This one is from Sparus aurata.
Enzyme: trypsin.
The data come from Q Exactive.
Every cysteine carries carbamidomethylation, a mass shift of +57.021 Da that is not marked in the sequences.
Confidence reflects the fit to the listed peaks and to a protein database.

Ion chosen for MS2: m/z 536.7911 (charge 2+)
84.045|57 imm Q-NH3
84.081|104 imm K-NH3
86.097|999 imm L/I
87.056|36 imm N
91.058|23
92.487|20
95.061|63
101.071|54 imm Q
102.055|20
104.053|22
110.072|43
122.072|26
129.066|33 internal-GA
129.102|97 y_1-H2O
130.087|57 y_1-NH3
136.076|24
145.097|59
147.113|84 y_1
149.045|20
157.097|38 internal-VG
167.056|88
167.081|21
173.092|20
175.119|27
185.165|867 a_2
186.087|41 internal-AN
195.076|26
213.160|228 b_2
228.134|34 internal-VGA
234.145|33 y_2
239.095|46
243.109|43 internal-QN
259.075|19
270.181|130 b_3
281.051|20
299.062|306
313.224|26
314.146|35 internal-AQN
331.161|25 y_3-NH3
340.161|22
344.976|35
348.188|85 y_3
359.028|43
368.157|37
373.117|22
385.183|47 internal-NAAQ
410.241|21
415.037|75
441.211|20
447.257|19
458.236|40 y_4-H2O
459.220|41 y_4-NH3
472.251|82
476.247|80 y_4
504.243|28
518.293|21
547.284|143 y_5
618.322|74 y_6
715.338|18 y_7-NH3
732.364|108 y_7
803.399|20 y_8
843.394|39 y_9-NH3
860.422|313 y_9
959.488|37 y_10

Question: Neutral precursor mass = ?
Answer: First m/z − 1.00728, then × 2: 1071.568 Da.

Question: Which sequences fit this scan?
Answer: IVGANAAQNSK (prob. 0.99)

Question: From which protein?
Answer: Glycerol-3-phosphate dehydrogenase [NAD(+)] (GPD1, A0A671W6R1), residues 22 to 32.

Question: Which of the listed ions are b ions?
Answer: b2 and b3.